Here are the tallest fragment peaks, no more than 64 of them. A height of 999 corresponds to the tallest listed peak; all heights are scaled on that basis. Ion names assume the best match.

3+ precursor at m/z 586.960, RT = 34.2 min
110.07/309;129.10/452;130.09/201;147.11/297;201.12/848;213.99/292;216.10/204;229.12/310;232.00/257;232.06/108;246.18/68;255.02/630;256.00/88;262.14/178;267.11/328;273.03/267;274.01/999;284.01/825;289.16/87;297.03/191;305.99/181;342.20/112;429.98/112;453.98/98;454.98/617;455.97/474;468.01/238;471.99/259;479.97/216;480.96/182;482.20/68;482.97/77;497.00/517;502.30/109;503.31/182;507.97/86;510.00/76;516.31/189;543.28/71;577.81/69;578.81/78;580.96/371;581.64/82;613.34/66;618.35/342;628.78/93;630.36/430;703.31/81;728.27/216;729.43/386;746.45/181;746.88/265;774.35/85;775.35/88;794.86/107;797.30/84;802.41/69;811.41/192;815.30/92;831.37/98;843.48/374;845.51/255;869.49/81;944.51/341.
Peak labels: 147.11 = y1 | 262.14 = y2 | 503.31 = y4 | 618.35 = y5 | 746.45 = y6 | 845.51 = y7 | 516.31 = y9^2 | 746.88 = y13^2 | 811.41 = y14^2 | 267.11 = b2 | 482.20 = b4 | 728.27 = b6 | 815.30 = b7 | 628.78 = b11^2 | 129.10 = y1-H2O | 130.09 = y1-NH3 | 729.43 = y6-NH3 | 802.41 = y14-H2O^2 | 797.30 = b7-H2O | 580.96 = precursor-H2O^3 | 110.07 = H immonium
Best candidate: HESQMDSVVKDLKDK
P(correct): 0.99
Not ruled out: n/a
Molecular formula: C73H123N21O27S | Share of listed intensity explained: 31% | Protein: Receptor expression-enhancing protein 5 (REEP5, Q00765) | Residues: 148-162 | Protein's organism: Homo sapiens | Order taken from the database: S3-Q4, M5-D6, L12-K13

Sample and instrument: The biological source of the sample is Homo sapiens. Enzyme used for proteolysis: trypsin. The peptide ions were fragmented by HCD.